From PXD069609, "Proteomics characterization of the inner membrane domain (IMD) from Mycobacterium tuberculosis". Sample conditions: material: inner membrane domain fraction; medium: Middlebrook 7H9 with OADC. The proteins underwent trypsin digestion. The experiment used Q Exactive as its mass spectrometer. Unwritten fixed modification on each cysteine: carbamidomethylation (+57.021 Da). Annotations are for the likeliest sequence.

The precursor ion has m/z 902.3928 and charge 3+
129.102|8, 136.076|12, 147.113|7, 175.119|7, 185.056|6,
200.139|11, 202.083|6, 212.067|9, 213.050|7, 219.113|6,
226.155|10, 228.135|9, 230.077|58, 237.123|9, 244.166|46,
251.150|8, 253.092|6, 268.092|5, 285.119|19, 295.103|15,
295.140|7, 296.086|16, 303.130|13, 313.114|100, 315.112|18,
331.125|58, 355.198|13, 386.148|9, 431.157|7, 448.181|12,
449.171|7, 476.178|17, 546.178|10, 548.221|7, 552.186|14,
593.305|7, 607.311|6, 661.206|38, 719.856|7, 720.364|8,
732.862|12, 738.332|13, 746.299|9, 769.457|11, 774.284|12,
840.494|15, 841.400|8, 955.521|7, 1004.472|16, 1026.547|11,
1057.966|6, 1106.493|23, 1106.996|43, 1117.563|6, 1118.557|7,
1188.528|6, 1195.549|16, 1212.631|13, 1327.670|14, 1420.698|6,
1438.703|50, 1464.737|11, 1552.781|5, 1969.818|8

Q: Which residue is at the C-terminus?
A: Lysine, K.

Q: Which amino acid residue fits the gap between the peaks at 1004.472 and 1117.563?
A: The peaks are 113.091 apart, matching leucine or isoleucine (L/I) with residue mass 113.084.

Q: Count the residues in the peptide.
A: Peptide length = 23 residues.

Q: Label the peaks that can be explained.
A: b3-H2O 313.11; b3 331.13; b2 230.08; y12 1438.70; y2 244.17; y19(2+) 13C 1107.00; PGCACD internal 661.21; y19(2+) 1106.49; PGC internal 315.11; b4-H2O 476.18; y8 1004.47; y3-H2O 355.20; a3 303.13; imm(Y) 136.08; PGCAC internal 546.18; y2-H2O 226.16; PGCA internal 386.15; b2-H2O 212.07; y7 841.40; y12(2+) 13C 720.36; HL internal 251.15; y1-H2O 129.10; b2-NH3 213.05; y1 147.11; y9 13C 1118.56; y12(2+) 719.86; y18(2+) 1057.97; a2 202.08; y5 607.31; y9 1117.56; y12-H2O 1420.70

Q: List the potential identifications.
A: DNTYPGCACDIPSHLYSFSFEPK (firm)

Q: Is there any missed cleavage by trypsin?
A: Zero.